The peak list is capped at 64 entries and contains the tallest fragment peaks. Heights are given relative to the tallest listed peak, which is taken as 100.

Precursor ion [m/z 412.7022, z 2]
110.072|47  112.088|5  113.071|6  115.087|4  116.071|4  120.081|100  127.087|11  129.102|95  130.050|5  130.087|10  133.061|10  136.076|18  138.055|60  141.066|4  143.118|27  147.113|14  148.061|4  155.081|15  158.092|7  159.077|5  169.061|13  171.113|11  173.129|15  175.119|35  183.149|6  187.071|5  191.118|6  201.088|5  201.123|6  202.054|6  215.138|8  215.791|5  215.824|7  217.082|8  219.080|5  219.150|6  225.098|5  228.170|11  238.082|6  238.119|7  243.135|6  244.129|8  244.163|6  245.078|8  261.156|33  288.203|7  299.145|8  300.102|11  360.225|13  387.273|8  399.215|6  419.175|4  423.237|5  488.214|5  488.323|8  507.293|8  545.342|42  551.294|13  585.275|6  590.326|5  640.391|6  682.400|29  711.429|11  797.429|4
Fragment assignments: imm F 120.081; y1 133.061; a2 159.077; b2-H2O 169.061; b2 187.071; y2-NH3 244.129; y2 261.156; b3-H2O 300.102; y3 360.225; y4 507.293
Proposed peptide: EGMFVKN
Confidence: 75%
Next best: other (confidence 25%)

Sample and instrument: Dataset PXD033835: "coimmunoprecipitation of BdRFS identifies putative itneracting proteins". Organism: Brachypodium distachyon. The enzyme used for digestion was trypsin. The mass spectrometer used for acquisition was Q Exactive HF. Fragments with a clear isotope pattern were recalculated as singly charged ions.